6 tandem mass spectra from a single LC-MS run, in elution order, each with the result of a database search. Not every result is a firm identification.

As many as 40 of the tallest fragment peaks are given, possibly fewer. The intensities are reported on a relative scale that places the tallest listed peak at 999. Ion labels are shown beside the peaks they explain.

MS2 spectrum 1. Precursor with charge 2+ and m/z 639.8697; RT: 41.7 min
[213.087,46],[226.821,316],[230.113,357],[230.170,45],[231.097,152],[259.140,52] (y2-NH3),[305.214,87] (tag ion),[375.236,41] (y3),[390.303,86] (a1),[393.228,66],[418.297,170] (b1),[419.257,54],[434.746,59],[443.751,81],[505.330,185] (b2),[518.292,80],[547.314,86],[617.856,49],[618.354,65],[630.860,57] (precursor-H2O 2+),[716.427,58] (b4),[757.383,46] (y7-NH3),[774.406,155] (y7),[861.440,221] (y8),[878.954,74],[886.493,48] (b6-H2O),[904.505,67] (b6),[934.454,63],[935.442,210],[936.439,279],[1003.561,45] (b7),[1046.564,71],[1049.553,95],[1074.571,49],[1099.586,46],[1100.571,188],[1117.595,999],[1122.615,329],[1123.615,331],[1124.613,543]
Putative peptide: [TMTpro]-LSPNSTVTR
Estimated probability: 99%
Runners-up: -
Formula: C48[13C]7H96N14[15N]2O18
Monoisotopic mass: 1277.7264 Da
Intensity explained: 22%
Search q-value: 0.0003
Protein's organism: Bdellovibrio bacteriovorus

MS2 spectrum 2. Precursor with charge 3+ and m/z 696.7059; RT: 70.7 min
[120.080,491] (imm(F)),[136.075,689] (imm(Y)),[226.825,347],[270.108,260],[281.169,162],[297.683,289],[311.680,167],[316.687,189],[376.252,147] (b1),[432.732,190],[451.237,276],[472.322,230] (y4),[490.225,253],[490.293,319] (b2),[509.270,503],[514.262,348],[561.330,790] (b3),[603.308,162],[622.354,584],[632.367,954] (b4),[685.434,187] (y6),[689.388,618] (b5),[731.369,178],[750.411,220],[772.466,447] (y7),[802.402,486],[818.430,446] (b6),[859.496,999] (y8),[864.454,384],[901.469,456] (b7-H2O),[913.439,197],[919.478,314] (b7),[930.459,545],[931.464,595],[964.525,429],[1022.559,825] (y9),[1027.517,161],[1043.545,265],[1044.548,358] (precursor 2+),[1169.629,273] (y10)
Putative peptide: [TMTpro]-ANAAGETFYSSNVALIR
Estimated probability: 99%
Runners-up: -
Formula: C86[13C]7H147N23[15N]2O29
Monoisotopic mass: 2087.0972 Da
Intensity explained: 54%
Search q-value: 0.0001
Protein's organism: Bdellovibrio bacteriovorus

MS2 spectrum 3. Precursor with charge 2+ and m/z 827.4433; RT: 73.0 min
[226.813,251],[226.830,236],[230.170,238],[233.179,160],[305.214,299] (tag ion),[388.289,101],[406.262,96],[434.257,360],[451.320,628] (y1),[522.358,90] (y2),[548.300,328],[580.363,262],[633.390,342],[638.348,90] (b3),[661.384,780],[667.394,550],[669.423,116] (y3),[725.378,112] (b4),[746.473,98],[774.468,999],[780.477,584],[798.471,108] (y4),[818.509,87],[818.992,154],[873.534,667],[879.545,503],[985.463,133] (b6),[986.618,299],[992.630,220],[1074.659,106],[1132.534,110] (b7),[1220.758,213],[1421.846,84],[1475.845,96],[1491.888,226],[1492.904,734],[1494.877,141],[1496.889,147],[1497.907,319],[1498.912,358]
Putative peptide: [TMTpro]-GEFSMEFAK[TMTpro]
Estimated probability: 90%
Runners-up: -
Formula: C63[13C]14H118N12[15N]4O21S
Monoisotopic mass: 1652.8729 Da
Intensity explained: 15%
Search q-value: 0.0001
Protein's organism: Bdellovibrio bacteriovorus
Apparently also in the isolation window: [TMTpro]-ENLIVLSEK[TMTpro] [z=2] - b2 548.30, y2 580.36, b3 661.38, y3 667.39, b4 774.47, y4 780.48, b5 873.53, y5 879.55, b6 986.62, y6 992.63

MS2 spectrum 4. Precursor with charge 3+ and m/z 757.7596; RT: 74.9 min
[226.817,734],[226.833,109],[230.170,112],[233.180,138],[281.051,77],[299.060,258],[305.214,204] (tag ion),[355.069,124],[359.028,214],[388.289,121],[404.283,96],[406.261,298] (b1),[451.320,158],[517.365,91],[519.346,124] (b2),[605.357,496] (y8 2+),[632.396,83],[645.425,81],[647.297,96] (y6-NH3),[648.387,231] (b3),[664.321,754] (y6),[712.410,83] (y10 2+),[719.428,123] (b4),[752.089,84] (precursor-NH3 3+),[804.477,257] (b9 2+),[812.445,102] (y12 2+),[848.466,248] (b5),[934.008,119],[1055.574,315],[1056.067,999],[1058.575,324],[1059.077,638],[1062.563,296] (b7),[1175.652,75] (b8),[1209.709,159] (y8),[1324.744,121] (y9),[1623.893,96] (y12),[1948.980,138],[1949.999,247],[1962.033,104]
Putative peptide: [TMTpro]-TIEAEVDLK[TMTpro]PGGMFR
Estimated probability: 99%
Runners-up: -
Formula: C89[13C]14H169N21[15N]4O29S
Monoisotopic mass: 2270.2590 Da
Intensity explained: 42%
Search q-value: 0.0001
Protein's organism: Bdellovibrio bacteriovorus

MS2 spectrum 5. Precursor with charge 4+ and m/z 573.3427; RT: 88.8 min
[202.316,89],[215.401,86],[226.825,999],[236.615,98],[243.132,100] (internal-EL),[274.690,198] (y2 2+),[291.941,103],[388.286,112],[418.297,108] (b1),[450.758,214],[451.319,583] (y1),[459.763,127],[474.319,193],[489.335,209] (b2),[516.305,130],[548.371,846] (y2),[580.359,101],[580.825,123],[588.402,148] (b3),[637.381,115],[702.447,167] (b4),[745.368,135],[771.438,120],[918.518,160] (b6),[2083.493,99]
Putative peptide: [TMTpro]-LAVNSELEVVAEAIPK[TMTpro]
Estimated probability: 75%
Runners-up: [TMTpro]-LAVNSELEVVAEALPK[TMTpro] (15%)
The sequence fits with Ile and with Leu.

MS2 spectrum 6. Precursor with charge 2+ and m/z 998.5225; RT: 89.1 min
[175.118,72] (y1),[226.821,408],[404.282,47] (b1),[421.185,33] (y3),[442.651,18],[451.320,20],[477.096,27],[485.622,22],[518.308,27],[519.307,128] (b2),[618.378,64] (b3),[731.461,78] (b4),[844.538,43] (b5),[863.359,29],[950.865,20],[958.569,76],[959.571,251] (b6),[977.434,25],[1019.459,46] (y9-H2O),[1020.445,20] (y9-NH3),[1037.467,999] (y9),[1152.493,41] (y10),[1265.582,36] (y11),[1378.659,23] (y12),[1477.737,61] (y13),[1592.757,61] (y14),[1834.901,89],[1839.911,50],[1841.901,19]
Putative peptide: [TMTpro]-VDVLLDPGSFVEMDR
Estimated probability: 99%
Runners-up: -
Formula: C82[13C]7H143N19[15N]2O28S
Monoisotopic mass: 1995.0308 Da
Intensity explained: 71%
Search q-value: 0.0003
Protein's organism: Bdellovibrio bacteriovorus

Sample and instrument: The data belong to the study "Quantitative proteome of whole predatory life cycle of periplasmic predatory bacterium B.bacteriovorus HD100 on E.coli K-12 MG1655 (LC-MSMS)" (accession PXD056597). Sampled organism(s): Bdellovibrio bacteriovorus HD100. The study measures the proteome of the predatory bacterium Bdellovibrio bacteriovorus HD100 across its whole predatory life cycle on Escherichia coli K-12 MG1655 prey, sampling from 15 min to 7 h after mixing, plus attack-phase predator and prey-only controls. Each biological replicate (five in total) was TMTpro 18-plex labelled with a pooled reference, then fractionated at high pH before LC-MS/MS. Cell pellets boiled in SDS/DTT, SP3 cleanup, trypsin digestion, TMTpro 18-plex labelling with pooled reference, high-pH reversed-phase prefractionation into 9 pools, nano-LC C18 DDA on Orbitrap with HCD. Experimental condition: strain: HD100 and K-12 MG1655; material: cell pellet; genotype: wild type; medium: Ca/HEPES buffer. Digestion protease: trypsin. For these measurements the instrument was Orbitrap Fusion Lumos.